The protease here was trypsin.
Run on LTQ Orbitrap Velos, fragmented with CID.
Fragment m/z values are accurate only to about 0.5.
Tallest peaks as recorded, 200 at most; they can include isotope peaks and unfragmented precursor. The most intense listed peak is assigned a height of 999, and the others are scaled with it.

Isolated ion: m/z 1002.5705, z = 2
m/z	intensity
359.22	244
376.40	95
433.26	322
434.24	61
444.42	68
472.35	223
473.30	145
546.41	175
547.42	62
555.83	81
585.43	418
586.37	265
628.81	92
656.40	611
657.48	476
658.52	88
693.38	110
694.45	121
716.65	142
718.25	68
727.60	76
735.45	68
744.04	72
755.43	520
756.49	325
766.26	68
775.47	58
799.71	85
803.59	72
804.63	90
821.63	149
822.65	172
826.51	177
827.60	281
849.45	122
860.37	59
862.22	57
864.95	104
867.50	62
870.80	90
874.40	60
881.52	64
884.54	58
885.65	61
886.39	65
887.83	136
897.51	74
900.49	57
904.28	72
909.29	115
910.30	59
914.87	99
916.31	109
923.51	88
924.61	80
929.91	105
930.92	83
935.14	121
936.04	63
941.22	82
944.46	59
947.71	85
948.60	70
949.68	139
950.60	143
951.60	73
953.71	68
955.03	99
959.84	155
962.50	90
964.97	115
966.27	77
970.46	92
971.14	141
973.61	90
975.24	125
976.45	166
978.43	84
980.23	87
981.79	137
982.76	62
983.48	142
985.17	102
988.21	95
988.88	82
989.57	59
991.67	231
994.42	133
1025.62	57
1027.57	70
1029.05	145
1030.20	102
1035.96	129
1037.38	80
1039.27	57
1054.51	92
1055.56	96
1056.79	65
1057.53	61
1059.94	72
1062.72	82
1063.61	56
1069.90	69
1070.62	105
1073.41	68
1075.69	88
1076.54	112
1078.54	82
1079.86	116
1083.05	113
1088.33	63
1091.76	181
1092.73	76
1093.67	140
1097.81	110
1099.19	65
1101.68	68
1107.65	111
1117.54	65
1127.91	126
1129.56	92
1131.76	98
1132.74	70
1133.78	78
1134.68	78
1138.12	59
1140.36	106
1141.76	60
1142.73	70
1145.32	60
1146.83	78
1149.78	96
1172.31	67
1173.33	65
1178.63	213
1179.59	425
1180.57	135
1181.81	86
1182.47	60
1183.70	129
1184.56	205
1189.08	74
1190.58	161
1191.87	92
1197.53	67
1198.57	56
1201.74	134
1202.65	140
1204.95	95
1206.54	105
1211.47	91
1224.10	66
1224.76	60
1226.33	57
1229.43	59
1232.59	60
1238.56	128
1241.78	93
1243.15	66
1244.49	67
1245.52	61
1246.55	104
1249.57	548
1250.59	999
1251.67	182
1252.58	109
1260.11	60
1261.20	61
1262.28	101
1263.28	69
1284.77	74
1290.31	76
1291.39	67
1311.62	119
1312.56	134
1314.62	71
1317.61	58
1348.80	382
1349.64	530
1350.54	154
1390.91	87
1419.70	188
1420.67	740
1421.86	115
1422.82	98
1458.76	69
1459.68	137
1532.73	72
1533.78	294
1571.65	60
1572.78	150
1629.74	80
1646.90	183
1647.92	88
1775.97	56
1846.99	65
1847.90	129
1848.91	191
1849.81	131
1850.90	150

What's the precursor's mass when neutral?
2003.126 Da, which is the difference m/z − 1.00728 multiplied by 2.

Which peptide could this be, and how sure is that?
* (+229.16)-ELLAVAC(+125.05)EQFLGK(+229.16) - 0.99

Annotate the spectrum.
359.22 b1, 376.40 y1, 433.26 y2, 434.24 y2 M+1, 472.35 b2, 546.41 y3, 547.42 y3 M+1, 585.43 b3, 656.40 b4, 693.38 y4, 755.43 b5, 756.49 b5 M+1, 803.59 y5-H2O, 821.63 y5, 826.51 b6, 950.60 y6, 951.60 y6 M+1, 1054.51 b7, 1178.63 y7, 1183.70 b8, 1232.59 y8-NH3, 1249.57 y8, 1311.62 b9, 1348.80 y9, 1419.70 y10, 1458.76 b10, 1532.73 y11

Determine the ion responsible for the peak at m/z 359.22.
The ion b1 accounts for m/z 359.22: the first residue (E), charge 1+.